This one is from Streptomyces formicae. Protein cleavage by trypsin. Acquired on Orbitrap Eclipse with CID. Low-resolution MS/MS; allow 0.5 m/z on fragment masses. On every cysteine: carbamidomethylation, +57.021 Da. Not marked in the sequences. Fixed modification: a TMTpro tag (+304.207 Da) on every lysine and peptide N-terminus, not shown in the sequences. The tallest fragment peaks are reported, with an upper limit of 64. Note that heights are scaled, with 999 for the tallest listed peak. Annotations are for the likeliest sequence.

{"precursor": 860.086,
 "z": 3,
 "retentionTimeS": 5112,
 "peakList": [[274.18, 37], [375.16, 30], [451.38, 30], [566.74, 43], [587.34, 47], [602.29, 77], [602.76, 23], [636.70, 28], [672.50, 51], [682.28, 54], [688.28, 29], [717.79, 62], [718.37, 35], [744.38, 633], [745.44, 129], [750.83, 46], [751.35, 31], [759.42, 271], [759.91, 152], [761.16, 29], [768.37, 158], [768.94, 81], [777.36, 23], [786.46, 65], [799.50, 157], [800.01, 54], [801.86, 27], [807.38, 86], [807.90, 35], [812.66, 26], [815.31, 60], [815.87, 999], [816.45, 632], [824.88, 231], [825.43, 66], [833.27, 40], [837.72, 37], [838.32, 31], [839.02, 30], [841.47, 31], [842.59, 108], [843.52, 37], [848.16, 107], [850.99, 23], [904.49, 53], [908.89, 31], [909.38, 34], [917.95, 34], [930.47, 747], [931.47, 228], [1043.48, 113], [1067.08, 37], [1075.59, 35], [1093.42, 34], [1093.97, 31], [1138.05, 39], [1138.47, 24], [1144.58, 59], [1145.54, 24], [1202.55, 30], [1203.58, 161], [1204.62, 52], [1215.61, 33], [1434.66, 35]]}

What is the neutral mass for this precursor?
Mass (neutral) 2577.236 Da, computed as (m/z − 1.00728) × 3.

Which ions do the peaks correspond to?
375.16 [y3]; 744.38 [y7]; 930.47 [y9]; 1043.48 [y10]; 1144.58 [y11]; 1215.61 [y12]; 688.28 [y13^2]; 904.49 [b4]; 1075.59 [b6]; 1203.58 [b8]; 1434.66 [b10]; 768.37 [b11^2]; 824.88 [b12^2]; 917.95 [b14^2]; 1067.08 [b17^2]; 1138.05 [b19^2]; 1202.55 [b20^2]; 841.47 [y8-18]; 759.42 [b11-18^2]; 815.87 [b12-18^2]; 745.44 [y7+i]; 931.47 [y9+i]; 1145.54 [y11+i]; 1204.62 [b8+i]

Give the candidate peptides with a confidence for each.
LWNWGNGACATIADPNSAAER (confidence 99%)

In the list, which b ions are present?
b4, b6, b8, b10, b11, b12, b14, b17, b19 and b20.

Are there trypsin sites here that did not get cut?
None were missed.